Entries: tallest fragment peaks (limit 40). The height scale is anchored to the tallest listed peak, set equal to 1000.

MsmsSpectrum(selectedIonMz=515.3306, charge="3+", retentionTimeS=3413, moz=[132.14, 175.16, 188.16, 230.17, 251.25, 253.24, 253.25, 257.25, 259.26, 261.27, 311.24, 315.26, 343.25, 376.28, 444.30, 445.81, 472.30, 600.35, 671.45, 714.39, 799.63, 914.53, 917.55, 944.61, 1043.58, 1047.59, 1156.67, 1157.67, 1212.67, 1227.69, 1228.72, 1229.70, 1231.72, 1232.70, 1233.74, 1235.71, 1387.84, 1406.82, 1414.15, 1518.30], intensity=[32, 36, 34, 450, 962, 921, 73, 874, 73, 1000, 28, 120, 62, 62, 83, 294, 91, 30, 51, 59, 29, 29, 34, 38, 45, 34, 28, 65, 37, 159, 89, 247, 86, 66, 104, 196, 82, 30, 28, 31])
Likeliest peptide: [TMT6plex]-IEQGGPK[TMT6plex]K[TMT6plex]
Certainty: fairly confident
Runners-up: none in contention
Elemental formula: C61[13C]12H125N14[15N]3O18
Monoisotopic mass: 1542.9702 Da
Mass error: -0.2 ppm
Neutral mass: 1542.970 Da
Residues the ladder does not order: P6-K7
Labelled peaks: 230.17 cleaved tag, 315.26 a1, 343.25 b1, 376.28 y1, 444.30 y4++, 472.30 b2, 600.35 b3, 714.39 b5, 944.61 y5

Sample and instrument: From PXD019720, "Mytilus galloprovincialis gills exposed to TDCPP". The sample is from Mytilus galloprovincialis. Experimental condition: run type: fraction series; material: gills; mixed conditions: control, solvent control (acetone) and TDCPP 10 µg/L at 7 and 28 days; extract: high pH reversed-phase peptide fraction; fraction: fraction 6. Cleavage enzyme: trypsin. The spectra were recorded on LTQ Orbitrap Elite.